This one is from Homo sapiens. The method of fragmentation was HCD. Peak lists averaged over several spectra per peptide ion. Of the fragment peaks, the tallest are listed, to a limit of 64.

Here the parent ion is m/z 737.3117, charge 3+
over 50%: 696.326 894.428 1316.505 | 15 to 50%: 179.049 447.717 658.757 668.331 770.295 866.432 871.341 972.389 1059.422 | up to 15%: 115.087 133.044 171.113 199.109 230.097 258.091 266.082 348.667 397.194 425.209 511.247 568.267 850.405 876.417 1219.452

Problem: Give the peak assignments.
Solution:
179.05	y1 +C(cam)
266.08	y2 +S
770.30	y6
871.34	y7 +T
972.39	y8 +T
1059.42	y9 +S
1219.45	y10 +C(cam)
1316.51	y11 +P
658.76	y11 2+
511.25	b4
568.27	b5 +G
696.33	b6 +Q
348.67	b6 2+
397.19	b7 2+ +P
894.43	b8 +T
447.72	b8 2+
876.42	b8-H2O
668.33	a6
866.43	a8
171.11	PT-CO internal
199.11	PT internal
230.10	PC(cam)-CO internal
258.09	PC(cam) internal
133.04	C(cam) immonium

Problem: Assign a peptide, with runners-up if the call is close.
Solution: RPPC(cam)GQPTPC(cam)STTC(cam)RTSSC(cam) (prob. 99%)

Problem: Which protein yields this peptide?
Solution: Keratin-associated protein 2-1 (KRTAP2-1, Q9BYU5), residues 110 to 128; number of other genes with the same peptide: 2.

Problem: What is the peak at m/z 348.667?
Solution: At m/z 348.667 the ion is b6 2+, which denotes the first 6 residues (RPPCGQ), charge 2+.

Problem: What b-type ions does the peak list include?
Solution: b4, b5, b6, b7 and b8.

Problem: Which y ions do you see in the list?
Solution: y1, y2, y6, y7, y8, y9, y10 and y11.